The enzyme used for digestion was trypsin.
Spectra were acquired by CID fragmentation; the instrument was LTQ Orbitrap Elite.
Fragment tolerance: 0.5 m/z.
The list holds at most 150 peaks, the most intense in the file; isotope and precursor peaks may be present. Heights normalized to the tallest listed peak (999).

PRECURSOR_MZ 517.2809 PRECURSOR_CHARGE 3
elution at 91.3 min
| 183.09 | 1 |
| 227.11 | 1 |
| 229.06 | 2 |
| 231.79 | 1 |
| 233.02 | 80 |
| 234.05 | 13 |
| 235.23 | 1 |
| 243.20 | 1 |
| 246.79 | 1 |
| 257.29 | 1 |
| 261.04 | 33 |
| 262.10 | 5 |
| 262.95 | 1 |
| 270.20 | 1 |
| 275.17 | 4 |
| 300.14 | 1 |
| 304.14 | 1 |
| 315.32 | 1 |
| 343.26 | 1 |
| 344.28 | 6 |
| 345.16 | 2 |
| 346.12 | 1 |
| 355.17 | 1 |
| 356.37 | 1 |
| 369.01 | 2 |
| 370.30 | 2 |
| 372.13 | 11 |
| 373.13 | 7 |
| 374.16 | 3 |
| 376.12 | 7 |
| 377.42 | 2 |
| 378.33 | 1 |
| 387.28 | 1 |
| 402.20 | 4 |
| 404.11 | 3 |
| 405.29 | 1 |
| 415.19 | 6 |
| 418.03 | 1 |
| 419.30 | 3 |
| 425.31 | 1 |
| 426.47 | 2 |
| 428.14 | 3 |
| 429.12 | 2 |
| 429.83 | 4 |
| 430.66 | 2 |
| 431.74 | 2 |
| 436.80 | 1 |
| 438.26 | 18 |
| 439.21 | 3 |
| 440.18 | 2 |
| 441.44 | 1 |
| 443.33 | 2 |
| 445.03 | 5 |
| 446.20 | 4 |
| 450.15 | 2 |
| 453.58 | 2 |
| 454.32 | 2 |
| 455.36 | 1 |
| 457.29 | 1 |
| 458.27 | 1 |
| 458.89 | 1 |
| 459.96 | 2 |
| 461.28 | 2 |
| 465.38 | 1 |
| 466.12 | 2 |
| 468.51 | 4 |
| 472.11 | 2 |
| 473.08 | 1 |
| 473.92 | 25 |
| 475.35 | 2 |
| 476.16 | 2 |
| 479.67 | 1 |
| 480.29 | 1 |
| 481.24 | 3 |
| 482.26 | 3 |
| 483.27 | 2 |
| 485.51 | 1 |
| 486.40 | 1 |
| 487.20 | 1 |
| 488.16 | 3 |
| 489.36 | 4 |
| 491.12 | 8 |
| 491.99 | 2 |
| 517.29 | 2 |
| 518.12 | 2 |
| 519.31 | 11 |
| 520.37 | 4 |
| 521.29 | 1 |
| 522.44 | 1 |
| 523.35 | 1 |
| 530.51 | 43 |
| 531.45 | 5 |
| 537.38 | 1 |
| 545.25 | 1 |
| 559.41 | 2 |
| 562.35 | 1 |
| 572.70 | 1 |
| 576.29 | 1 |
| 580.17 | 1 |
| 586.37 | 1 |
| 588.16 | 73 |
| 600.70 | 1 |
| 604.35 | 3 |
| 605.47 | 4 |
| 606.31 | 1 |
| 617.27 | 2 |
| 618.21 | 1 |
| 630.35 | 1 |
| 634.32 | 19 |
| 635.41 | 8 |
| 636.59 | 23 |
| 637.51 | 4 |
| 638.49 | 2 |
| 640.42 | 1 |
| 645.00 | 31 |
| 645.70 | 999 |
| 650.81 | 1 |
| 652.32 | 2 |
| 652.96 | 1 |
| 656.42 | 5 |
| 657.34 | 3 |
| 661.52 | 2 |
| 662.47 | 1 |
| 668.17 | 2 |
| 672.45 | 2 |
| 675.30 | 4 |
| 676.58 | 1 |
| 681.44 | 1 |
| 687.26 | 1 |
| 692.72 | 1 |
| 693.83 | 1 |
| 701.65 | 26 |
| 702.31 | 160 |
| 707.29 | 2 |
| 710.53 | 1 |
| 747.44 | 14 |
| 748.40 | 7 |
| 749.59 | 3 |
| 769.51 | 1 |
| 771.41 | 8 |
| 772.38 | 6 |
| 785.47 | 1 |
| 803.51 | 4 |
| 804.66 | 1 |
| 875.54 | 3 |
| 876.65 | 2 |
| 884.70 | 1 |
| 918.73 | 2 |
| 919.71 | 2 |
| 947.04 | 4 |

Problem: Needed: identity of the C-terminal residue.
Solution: It is lysine (K).

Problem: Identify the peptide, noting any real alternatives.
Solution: FLDDLAKIDFPGAK (confidence 99%)

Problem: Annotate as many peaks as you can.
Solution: 233.02 a2, 261.04 b2, 473.92 y9^2+, 530.51 y10^2+, 588.16 y11^2+, 645.70 y12^2+, 701.65 y13^2+

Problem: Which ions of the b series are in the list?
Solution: b2.

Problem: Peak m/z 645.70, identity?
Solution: Ion y12^2+ is the peak at m/z 645.70: the last 12 residues (DDLAKIDFPGAK), charge 2+.